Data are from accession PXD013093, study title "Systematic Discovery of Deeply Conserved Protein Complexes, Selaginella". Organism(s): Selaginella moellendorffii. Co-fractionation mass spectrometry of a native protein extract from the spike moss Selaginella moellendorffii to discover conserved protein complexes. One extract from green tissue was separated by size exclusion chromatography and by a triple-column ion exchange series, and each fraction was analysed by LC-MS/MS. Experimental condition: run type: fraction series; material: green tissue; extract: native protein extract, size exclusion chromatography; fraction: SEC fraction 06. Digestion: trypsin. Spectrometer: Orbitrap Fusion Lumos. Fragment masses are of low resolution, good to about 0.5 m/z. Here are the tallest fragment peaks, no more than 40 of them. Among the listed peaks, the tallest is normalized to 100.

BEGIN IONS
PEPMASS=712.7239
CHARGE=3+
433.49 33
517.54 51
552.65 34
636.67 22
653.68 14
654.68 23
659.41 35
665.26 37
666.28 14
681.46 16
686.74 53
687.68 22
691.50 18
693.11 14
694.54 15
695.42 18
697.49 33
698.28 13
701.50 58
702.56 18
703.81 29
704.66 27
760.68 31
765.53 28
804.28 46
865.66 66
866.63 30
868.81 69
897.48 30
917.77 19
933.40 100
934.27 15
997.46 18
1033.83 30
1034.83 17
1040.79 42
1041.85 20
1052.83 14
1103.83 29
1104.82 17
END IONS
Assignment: SQQPPQVPVAAPAPAPAPVASR [90%]
Mods: none
Monoisotopic mass: 2135.1487 Da
Matched intensity: 37%
Backbone bonds with an ion: 5 of 21
Observed mass: 2135.150 Da
Residues the ladder does not order: S1-Q3, P4-V7, P8-A11, P12-A13, P14-A15, P16-R22
Annotated peaks:
m/z 697.49: y7
m/z 865.66: y9
m/z 433.49: y9 2+
m/z 1033.83: y11
m/z 517.54: y11 2+
m/z 686.74: y15 2+
m/z 897.48: y19 2+
m/z 765.53: b7
m/z 1103.83: b11
m/z 552.65: b11 2+
m/z 636.67: b13 2+
m/z 866.63: y9 iso1
m/z 1034.83: y11 iso1